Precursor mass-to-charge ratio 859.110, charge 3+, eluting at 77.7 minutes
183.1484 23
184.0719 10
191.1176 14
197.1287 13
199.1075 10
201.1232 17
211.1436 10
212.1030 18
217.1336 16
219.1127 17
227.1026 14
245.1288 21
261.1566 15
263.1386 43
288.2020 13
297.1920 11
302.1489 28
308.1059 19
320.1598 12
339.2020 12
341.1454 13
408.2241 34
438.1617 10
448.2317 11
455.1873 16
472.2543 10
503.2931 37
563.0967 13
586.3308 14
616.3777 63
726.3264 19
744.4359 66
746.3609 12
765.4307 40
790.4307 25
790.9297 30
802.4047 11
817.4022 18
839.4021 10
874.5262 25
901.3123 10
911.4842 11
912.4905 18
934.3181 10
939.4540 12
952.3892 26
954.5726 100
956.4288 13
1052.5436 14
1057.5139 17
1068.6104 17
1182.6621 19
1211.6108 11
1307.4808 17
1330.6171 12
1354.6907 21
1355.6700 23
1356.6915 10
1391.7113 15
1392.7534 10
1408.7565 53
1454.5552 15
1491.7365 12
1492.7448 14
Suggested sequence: FATVATDLNSFPENNPIQITVQR, probability 0.90
Modifications: none
Chemical formula: C114H179N31O37
Matched intensity: 37%
Backbone bonds with an ion: 9 of 22
Order not fixed by the main ion series: F1-A2, V4-F11, P12-E13, P16-I17, T20-R23
Labelled peaks: [(503.2931, "y4"), (616.3777, "y5"), (744.4359, "y6"), (954.5726, "y8"), (1068.6104, "y9"), (1182.6621, "y10"), (1408.7565, "y12"), (219.1127, "b2"), (320.1598, "b3"), (302.1489, "b3-H2O"), (472.2543, "b5-H2O"), (191.1176, "a2"), (339.2020, "int. PIQ"), (341.1454, "int. PEN"), (455.1873, "int. PENN")]

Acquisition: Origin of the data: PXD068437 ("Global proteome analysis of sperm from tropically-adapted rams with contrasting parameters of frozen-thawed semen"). organism=Ovis aries. Sample conditions: strain: hair sheep. Proteins were cut into peptides with trypsin. Analysis was carried out on Q Exactive Plus.